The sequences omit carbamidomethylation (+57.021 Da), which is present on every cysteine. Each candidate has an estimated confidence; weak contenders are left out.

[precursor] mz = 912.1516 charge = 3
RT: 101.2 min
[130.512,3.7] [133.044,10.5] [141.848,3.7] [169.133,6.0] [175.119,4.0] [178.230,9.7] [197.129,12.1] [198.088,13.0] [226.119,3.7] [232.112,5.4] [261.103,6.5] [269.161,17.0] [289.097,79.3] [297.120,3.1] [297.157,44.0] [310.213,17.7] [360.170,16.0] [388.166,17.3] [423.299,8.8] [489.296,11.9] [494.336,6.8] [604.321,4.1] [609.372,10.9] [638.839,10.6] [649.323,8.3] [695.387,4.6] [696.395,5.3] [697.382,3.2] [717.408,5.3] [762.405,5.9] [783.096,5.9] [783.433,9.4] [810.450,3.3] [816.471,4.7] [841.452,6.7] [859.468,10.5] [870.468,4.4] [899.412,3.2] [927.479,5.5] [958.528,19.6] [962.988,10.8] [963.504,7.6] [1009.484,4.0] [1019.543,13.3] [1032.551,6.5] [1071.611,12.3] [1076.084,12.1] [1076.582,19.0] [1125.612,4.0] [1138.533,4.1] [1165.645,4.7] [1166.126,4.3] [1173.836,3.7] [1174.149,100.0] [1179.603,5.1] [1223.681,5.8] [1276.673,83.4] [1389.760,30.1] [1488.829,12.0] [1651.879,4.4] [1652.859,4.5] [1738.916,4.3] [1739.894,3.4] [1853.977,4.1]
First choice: AGCVPVIIADSYVLPFSEVLDWKR
Probability correct: 99%
PTMs: only the fixed ones | Precursor mass error: +4.7 ppm | Share of listed intensity explained: 70% | Residues whose order the peaks leave open: A1-C3, S17-E18, W22-K23
Matched peaks:
175.12  y_1
489.30  y_3
604.32  y_4
717.41  y_5
816.47  y_6
1032.55  y_8
1179.60  y_9
1276.67  y_10
638.84  y_10^2
1389.76  y_11
695.39  y_11^2
1488.83  y_12
1651.88  y_13
1738.92  y_14
1853.98  y_15
927.48  y_15^2
962.99  y_16^2
1019.54  y_17^2
1076.08  y_18^2
1125.61  y_19^2
1174.15  y_20^2
1223.68  y_21^2
289.10  b_3
388.17  b_4
697.38  b_7
810.45  b_8
1165.65  y_20-NH3^2
261.10  a_3
360.17  a_4
169.13  int(VP-CO)
197.13  int(VP)
310.21  int(PVI)
423.30  int(PVII)
494.34  int(PVIIA)
133.04  Imm-C(cam)
1076.58  y_18^2 13C

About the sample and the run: Digestion of the proteins employed trypsin. The instrument was Orbitrap Fusion Lumos, and the fragmentation method was HCD.